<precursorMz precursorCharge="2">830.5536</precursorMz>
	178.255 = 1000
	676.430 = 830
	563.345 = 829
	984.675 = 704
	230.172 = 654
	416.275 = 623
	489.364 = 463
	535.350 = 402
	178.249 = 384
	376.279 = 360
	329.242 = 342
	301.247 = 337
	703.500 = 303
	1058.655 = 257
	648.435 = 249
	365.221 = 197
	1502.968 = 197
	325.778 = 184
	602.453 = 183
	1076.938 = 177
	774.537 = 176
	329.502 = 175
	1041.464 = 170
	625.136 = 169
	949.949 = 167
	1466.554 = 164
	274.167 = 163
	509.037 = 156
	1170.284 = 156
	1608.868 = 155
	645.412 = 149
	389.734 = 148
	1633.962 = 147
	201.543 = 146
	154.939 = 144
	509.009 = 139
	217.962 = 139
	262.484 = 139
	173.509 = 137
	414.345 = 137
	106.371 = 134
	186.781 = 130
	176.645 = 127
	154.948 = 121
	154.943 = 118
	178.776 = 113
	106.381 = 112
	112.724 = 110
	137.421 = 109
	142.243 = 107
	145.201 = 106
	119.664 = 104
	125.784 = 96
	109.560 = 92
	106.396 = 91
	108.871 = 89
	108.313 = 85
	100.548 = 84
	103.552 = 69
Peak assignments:
376.279,y1 +K[+229.1629]
489.364,y2 +L
602.453,y3 +L
703.500,y4 +T
774.537,y5 +A
984.675,y7 +PL
329.242,b1 +[+229.1629]-V
416.275,b2 +S
563.345,b3 +F
676.430,b4 +L
1058.655,b8
301.247,a1
535.350,a3
648.435,a4
230.172,whole tag
Likeliest peptide: [+229.1629]-VSFLPLATLLK[+229.1629], 99%
Modified residues: a TMT 6/10/11-plex tag on the N-terminus and a TMT 6/10/11-plex tag on K11
Matched intensity: 49%
Cleavages seen: 9 of 10
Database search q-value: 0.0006
Species: Desulfitobacterium hafniense
Order not fixed by the main ion series: P5-L6

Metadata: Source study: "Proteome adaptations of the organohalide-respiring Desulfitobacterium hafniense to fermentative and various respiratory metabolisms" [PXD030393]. Sampled organism(s): Desulfitobacterium hafniense DCB-2. Recorded for this sample: strain: DCB-2; material: cells; extract: OFF-Gel peptide fraction; fraction: 12. The digestion used trypsin. Fragmentation was carried out by HCD, with Orbitrap Fusion Lumos as the instrument.